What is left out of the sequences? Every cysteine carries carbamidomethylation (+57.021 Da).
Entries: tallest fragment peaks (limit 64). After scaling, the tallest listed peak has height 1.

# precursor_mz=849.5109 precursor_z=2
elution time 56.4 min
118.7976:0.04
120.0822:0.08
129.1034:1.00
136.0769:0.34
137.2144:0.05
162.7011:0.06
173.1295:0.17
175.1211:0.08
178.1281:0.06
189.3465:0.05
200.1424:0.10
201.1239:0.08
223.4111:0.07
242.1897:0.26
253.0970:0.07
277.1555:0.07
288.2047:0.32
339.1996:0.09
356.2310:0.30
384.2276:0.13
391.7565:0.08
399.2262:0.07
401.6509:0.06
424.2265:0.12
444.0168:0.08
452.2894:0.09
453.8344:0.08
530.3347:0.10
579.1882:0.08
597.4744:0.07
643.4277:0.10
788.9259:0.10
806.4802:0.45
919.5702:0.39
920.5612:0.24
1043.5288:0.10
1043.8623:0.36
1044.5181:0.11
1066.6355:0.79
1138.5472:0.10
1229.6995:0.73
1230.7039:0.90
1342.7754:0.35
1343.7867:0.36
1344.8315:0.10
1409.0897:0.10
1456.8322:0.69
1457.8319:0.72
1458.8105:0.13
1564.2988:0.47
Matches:
1. LKNLYFLYLIELR: 0.99
Chemical formula: C84H132N18O19
Precursor error: +9.2 ppm
Cleavages seen: 10 of 12
Peak labels: 120.0822 [Imm-F]; 136.0769 [Imm-Y]; 175.1211 [y1]; 242.1897 [b2]; 277.1555 [internal-LY]; 288.2047 [y2]; 339.1996 [b3-NH3]; 356.2310 [b3]; 424.2265 [internal-LYF]; 452.2894 [b4-NH3]; 530.3347 [y4]; 643.4277 [y5]; 806.4802 [y6]; 919.5702 [y7]; 1066.6355 [y8]; 1229.6995 [y9]; 1230.7039 [y9 13C]; 1342.7754 [y10]; 1343.7867 [y10 13C]; 1456.8322 [y11]; 1457.8319 [y11 13C]

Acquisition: organism=Homo sapiens. Peptides were generated by digestion with trypsin. Fragment ions were generated by HCD.